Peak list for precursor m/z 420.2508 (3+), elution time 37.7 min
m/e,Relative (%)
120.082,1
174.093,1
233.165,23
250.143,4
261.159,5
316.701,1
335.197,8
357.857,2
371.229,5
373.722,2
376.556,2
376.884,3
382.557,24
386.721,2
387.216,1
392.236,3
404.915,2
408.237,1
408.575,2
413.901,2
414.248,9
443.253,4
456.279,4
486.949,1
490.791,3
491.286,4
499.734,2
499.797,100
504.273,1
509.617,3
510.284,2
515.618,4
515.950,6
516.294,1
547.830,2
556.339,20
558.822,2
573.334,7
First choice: FLSKRNPRQI, probability 0.99
Modified residues: none
Molecular formula: C56H95N19O14
Calculated monoisotopic mass: 1257.7306 Da
Precursor error: -0.0 ppm
Bonds covered: 6 of 9
Observed mass: 1257.731 Da
Annotated peaks:
392.236	y6++
456.279	y7++
499.797	y8++
556.339	y9++
371.229	y9+++
261.159	b2
316.701	b5++
373.722	b6++
490.791	y8-H2O++
547.830	y9-NH3++
491.286	b8-H2O++
233.165	a2
414.248	parent-H2O+++
120.082	imm(F)

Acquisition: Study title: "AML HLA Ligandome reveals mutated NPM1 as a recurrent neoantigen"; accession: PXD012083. The origin of the sample is Homo sapiens. Cell lysis, HLA class I capture with W6/32 or HLA-DR capture with L243 on Protein A Sepharose, acetic acid elution, MWCO filtration, C18 StageTip desalting; nanoLC-MS/MS on in-house C18 columns, Orbitrap Elite (patients) or Fusion Lumos (cell lines). Note that the peptides were measured with no protease digestion. Fragmentation used: CID.